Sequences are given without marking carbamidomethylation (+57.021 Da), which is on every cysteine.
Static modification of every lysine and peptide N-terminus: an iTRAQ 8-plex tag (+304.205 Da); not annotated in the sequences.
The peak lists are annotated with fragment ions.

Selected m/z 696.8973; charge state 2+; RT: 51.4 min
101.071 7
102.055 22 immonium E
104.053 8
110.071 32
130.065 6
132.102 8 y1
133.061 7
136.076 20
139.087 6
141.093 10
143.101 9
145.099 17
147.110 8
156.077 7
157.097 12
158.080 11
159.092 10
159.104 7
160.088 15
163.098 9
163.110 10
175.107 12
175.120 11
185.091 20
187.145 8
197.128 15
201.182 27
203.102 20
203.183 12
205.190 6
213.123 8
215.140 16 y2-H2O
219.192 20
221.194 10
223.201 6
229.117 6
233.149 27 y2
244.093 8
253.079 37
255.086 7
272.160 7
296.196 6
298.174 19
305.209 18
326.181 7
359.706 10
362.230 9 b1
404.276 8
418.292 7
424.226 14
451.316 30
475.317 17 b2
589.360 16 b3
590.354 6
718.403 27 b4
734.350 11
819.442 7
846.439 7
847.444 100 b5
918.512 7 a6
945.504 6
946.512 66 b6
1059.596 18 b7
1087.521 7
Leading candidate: GLNEEVLTTL (0.99)
Modifications: only the fixed ones
Elemental formula: C54[13C]7H105N14[15N]O21
Error: -1.0 ppm
Matched intensity: 35%
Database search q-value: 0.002
Protein's organism: Penaeus vannamei
Precursor neutral mass: 1391.780 Da
Stretches of unproven order: none

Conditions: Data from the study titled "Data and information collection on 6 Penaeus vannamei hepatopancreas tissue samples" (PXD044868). Species: Penaeus vannamei. Recorded for this sample: material: hepatopancreas; treatment: white spot syndrome virus infection; time: 12 h post infection. Enzyme: trypsin. Acquisition instrument: Q Exactive HF.